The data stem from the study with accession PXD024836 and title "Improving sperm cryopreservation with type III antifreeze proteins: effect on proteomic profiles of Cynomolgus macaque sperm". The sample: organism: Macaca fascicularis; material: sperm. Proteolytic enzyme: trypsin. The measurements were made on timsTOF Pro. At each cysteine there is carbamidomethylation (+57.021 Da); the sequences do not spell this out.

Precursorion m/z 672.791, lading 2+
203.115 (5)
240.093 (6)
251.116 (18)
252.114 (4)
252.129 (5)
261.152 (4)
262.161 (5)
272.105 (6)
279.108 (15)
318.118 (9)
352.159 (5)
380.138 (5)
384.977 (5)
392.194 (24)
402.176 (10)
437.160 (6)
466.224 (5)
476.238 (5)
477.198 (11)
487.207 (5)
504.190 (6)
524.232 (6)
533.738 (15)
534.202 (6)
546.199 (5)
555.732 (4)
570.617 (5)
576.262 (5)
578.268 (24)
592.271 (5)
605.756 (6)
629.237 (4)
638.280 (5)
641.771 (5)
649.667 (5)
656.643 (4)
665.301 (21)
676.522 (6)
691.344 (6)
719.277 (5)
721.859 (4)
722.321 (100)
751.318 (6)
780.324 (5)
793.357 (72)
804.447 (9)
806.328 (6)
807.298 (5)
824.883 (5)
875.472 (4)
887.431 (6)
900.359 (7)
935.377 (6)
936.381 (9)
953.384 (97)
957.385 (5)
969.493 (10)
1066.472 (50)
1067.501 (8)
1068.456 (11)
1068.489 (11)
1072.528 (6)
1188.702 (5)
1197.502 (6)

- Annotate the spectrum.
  [(251.116, "a2"), (261.152, "y3"), (279.108, "b2"), (392.194, "b3"), (402.176, "int. LCAG"), (477.198, "y9(2+)"), (533.738, "y10(2+)"), (578.268, "y5"), (665.301, "y6"), (722.321, "y7"), (793.357, "y8"), (935.377, "b8-H2O"), (953.384, "b8"), (1066.472, "y10"), (1197.502, "y11")]

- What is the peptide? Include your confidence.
  FMLCAGSWMGGK, probability 0.99

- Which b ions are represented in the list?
  b2, b3 and b8.

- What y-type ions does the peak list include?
  y3, y5, y6, y7, y8, y9, y10 and y11.